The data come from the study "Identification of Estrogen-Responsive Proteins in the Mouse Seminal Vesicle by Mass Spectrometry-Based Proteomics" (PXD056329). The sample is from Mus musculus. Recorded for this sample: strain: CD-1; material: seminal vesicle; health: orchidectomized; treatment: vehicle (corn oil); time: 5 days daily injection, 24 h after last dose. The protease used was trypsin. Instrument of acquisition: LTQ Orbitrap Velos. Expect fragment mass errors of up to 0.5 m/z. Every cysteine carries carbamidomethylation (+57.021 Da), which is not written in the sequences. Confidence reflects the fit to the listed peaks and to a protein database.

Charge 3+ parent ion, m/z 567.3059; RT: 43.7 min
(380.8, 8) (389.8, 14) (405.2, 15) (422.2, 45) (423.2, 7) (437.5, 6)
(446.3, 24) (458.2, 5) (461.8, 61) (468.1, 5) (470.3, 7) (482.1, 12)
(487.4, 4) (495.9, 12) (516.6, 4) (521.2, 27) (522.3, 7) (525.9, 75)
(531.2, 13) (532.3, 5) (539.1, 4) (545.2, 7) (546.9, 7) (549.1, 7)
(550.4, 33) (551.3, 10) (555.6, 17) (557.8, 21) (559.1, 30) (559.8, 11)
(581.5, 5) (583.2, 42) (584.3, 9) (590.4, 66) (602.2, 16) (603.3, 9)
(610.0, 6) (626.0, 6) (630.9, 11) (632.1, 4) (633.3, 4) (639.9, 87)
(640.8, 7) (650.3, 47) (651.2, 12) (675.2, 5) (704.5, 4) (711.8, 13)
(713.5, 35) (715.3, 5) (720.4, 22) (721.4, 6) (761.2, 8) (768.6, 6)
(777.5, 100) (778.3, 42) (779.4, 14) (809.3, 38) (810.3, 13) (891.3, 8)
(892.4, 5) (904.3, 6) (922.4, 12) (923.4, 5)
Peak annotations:
- y3, 422.2
- y4, 521.2
- y5, 650.3
- y6, 778.3
- y6++, 389.8
- y7, 891.3
- y7++, 446.3
- y9++, 559.1
- b4, 482.1
- b5, 583.2
- b7, 809.3
- b8, 922.4
- b8++, 461.8
- b9++, 525.9
- b10++, 590.4
- b11++, 639.9
- b12++, 713.5
- b13++, 777.5
- b11-H2O++, 630.9
- b7++ or y3-NH3, 405.2
- y3 isotope, 423.2
- y4 isotope, 522.3
- b5 isotope, 584.3
- y5 isotope, 651.2
- y6 isotope, 779.4
- b7 isotope, 810.3
- y7 isotope, 892.4
- b8 isotope, 923.4
Candidates: {"RPDITPELQEVFQK": "99%"}
Chemical formula: C76H122N20O24
Monoisotopic mass: 1698.8941 Da
Intensity explained: 73%
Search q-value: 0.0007
Protein match: Alpha-1-acid glycoprotein (Orm1, Q91X23)
Taxon: Mus musculus
Order taken from the database: R1-I4, P6-E7